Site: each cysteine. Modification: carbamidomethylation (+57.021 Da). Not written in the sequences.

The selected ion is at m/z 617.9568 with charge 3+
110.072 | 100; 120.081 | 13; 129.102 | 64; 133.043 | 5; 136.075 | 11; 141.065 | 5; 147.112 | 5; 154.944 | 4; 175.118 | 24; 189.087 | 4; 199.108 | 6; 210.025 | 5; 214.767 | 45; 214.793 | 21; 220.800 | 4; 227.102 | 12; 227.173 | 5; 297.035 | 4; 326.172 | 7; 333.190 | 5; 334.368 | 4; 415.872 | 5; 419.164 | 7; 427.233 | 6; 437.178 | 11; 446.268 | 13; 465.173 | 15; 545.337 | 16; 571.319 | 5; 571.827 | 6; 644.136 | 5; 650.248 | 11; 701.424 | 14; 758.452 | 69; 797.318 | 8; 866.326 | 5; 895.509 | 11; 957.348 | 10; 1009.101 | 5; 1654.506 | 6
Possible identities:
- (pyro)-QDTHGQFCHGGVVLASR - confident
PTMs: cyclisation to pyroglutamate on the N-terminus
Elemental formula: C78H118N26O25S
Theoretical neutral mass: 1850.8482 Da
Precursor mass error: +0.2 ppm
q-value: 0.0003
Source protein: Vacuolar ATP synthase subunit E (LOC100841638, A0A0Q3GCU2)
Location: 179-195
Order not shown by the fragments: Q1-H4, G5-Q6, G11-V12, A15-S16
Annotated peaks: Imm-H 110.07, Imm-F 120.08, Imm-C(cam) 133.04, y1 175.12, y3 333.19, a4 437.18, y4 446.27, b4 465.17, y5 545.34, b6 650.25, y7 701.42, y8 758.45, b7 797.32, y9 895.51, b8 957.35

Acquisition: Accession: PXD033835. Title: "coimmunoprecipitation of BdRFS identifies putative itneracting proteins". This sample is of Brachypodium distachyon origin. Sample conditions: material: leaf; health: healthy; extract: co-immunoprecipitation eluate, in-gel trypsin digest. Cleavage enzyme: trypsin. Instrument of acquisition: Q Exactive HF. Where isotope peaks gave a fragment's charge, it was converted to its singly charged m/z.